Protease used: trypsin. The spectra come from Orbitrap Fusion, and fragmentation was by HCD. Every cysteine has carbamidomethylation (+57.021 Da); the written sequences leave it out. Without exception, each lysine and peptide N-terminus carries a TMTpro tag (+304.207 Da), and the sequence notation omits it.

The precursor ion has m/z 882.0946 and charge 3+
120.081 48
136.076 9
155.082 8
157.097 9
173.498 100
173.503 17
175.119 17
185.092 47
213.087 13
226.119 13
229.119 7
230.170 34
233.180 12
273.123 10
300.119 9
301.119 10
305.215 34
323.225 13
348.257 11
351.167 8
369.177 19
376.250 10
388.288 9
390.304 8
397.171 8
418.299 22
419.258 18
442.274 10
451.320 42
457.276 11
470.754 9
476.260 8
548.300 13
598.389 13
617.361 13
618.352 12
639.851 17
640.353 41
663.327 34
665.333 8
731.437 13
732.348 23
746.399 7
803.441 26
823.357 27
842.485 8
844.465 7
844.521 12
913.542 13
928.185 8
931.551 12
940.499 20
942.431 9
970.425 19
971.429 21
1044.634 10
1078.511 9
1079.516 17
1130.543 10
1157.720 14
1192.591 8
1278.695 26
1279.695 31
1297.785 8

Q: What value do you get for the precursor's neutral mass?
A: 2643.262 Da, where the mass equals 3 times (m/z − 1.00728).

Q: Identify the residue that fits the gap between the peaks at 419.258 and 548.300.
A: They sit 129.042 apart, and that matches glutamate (E) (residue mass 129.043).

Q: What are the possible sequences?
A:
1. NEDCFPSPDPGALHWELLSR: 99%

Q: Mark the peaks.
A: F immonium (120.081), whole tag (305.215), b3+ (663.327), y11+ isotope (1279.695), b4+ (823.357), y6+ (803.441), y11+ (1278.695), b5+ isotope (971.429), y7+ (940.499), b5+ (970.425), b1+ (419.258), y1+ (175.119), y11++ (639.851), int(PGA) (226.119), b2+ (548.300), y5+ (617.361), a5+ (942.431), int(SPD) (300.119), y7++ (470.754), int(PGALH) (476.260), int(PSPD) (397.171)

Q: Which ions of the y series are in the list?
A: y1, y5, y6, y7 and y11.